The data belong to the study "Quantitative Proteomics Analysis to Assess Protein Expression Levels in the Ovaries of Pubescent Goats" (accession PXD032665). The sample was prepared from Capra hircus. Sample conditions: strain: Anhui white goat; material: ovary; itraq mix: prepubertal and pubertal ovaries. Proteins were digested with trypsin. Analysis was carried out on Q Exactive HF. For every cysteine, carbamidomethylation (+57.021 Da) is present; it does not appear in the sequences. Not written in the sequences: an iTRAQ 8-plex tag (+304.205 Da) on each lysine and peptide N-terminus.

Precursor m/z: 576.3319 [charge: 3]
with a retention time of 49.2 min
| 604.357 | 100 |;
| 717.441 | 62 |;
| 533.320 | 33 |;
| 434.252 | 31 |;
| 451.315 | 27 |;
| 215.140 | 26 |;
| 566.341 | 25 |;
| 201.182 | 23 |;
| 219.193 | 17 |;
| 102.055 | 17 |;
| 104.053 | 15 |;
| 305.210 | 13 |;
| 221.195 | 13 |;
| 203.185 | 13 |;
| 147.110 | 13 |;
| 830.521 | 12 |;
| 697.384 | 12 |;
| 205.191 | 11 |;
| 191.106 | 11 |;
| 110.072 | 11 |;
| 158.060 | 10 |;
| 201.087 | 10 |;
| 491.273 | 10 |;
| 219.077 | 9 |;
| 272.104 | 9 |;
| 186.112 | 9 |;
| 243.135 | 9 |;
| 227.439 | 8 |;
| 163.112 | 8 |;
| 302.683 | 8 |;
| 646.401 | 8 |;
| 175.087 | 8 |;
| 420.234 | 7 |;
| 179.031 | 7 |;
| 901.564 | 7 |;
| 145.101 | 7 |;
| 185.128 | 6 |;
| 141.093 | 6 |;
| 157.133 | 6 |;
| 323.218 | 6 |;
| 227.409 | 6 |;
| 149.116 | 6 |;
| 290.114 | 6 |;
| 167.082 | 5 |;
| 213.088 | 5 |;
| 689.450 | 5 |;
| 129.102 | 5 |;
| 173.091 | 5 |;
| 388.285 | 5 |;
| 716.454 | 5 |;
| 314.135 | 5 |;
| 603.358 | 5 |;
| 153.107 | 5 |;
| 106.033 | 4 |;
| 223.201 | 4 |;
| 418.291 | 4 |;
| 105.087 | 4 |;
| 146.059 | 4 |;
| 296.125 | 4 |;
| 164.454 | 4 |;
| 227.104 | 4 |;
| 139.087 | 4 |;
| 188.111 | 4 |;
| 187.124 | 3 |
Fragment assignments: 604.357 [b3], 717.441 [b4], 533.320 [b2], 434.252 [b1], 451.315 [y1], 566.341 [y2], 102.055 [E immonium], 104.053 [M immonium], 305.210 [whole tag], 830.521 [b5], 697.384 [y3], 201.087 [AE internal], 901.564 [b6], 185.128 [AL internal], 157.133 [AL-CO internal], 689.450 [a4], 173.091 [AE-CO internal]
Possible identities:
* EVALLAEMDK - almost certain
Modified residues: only the fixed ones; Calculated monoisotopic mass: 1725.9796 Da; Explained intensity: 51%; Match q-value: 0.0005; Precursor neutral mass: 1725.974 Da; Order not shown by the fragments: none